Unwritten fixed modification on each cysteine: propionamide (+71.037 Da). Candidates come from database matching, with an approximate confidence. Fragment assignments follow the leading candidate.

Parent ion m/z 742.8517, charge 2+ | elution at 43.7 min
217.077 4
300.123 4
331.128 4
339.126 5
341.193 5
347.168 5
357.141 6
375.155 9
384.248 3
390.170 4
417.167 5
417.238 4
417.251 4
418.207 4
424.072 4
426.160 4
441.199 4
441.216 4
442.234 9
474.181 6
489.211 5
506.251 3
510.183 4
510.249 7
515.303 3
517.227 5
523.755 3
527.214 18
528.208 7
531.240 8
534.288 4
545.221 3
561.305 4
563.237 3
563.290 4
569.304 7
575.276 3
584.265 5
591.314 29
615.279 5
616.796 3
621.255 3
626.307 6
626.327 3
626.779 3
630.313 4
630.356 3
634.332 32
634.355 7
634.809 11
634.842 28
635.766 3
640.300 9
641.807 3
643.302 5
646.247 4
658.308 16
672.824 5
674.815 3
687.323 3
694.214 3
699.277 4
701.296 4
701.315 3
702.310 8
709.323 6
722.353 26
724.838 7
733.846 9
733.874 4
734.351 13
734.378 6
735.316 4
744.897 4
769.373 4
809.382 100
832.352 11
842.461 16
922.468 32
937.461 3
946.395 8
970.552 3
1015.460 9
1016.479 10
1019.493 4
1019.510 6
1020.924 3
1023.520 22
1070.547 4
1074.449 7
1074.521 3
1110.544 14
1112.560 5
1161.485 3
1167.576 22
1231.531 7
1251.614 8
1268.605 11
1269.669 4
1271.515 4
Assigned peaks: b3-H2O = 300.123, b4-H2O = 357.141, b4 = 375.155, y3 = 417.251, b6-H2O = 545.221, b6 = 563.237, y11-H2O++ = 575.276, y5 = 591.314, y12-NH3++ = 626.307, y12++ = 634.809, b7-H2O = 658.308, y6 = 722.353, p-H2O++ = 733.846, p-H2O++ 13C = 734.351, y7 = 809.382, y8 = 922.468, y9 = 1023.520, y10 = 1110.544, y11 = 1167.576, y12 = 1268.605
Best hit: SETGSTISMSSLER (confidence 99%)
Modified residues: none | Monoisotopic mass: 1483.6824 Da | Intensity explained: 43% | Backbone bonds with an ion: 9 of 13 | Taxon: Homo sapiens

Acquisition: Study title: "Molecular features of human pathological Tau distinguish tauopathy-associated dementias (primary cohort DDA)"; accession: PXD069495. Organism: Homo sapiens. Sample conditions: material: cerebral cortex; clinical group: chronic traumatic encephalopathy; extract: sarkosyl-insoluble fraction. Proteolytic enzyme: trypsin. Measurements were performed with timsTOF Pro as the instrument.